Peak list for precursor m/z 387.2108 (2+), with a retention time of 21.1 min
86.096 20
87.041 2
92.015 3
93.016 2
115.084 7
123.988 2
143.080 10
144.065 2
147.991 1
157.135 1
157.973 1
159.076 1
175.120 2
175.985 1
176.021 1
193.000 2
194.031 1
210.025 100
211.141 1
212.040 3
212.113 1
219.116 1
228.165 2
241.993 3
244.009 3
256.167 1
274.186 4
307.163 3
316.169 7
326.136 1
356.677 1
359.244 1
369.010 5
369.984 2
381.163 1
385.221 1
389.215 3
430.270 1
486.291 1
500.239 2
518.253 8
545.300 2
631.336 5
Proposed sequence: AAIEDVR (very likely, 95%)
Error: -1.1 ppm
Matched intensity: 31%
Bond coverage: 5 of 6
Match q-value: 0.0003
Residues whose order the peaks leave open: none
Ion assignments: 86.096 -> L/I immonium; 115.084 -> a2; 143.080 -> b2; 175.120 -> y1; 256.167 -> b3; 274.186 -> y2; 316.169 -> y5(2+); 389.215 -> y3; 500.239 -> b5; 518.253 -> y4; 631.336 -> y5

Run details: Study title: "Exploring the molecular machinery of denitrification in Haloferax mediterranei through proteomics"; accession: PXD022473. The origin of the sample is Haloferax mediterranei ATCC 33500. Sample details: strain: R-4 (ATCC 33500); material: membrane fraction (detergent micelles); genotype: wild type; treatment: anaerobic with 50 mM nitrate (denitrifying); time: 6 days anaerobic incubation; medium: 20% salt water with 0.5% yeast extract; extract: Triton X-100 solubilised membrane proteins; method: reversed-phase peptide LC, positive ESI QTOF, Auto MS/MS. Enzymatic digestion was performed using trypsin. Fragmented using CID.